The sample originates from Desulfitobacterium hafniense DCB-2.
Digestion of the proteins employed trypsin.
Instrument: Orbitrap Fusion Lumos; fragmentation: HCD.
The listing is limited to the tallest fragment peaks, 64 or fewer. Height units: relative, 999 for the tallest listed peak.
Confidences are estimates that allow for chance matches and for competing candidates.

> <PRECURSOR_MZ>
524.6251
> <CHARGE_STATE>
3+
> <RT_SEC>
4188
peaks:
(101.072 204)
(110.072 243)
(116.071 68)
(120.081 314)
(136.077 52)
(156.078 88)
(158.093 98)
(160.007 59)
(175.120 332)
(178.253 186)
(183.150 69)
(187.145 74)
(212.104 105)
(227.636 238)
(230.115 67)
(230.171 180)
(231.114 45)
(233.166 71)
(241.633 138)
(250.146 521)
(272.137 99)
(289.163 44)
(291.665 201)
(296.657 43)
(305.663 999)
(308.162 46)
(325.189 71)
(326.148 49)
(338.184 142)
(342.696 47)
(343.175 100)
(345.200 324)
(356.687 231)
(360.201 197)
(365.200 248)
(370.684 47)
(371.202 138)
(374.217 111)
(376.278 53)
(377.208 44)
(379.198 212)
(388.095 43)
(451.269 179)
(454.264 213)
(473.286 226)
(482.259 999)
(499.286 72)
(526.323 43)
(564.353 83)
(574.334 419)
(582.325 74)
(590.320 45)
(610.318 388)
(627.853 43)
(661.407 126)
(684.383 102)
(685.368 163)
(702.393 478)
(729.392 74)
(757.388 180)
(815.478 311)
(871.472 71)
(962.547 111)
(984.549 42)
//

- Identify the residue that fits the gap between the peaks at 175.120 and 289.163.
  Peak-to-peak difference 114.043; matches asparagine (N), residue mass 114.043.

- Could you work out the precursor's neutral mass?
  1570.853 Da, the result of (m/z minus 1.00728) times 3.

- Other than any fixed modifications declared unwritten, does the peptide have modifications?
  Yes, a TMT 6/10/11-plex tag on the N-terminus.

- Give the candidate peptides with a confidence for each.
  - (tmt)-DHQFIQTIANR	0.99

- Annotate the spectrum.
  101.072  Q immonium
110.072  H immonium
120.081  F immonium
158.093  y1-17
175.120  y1
212.104  int(QT-18)
230.115  int(QT)
230.171  whole tag
241.633  b2(2+)
272.137  y2-17
289.163  y2
296.657  b3-18(2+)
305.663  b3(2+)
342.696  y6-18(2+)
343.175  y3-17
345.200  b1
360.201  y3
370.684  b4-17(2+)
379.198  b4(2+)
454.264  a2
473.286  y4
482.259  b2
574.334  y5
582.325  a3
610.318  b3
684.383  y6-18
685.368  y6-17
702.393  y6
729.392  a4
757.388  b4
815.478  y7
962.547  y8

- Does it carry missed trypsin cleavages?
  No, none.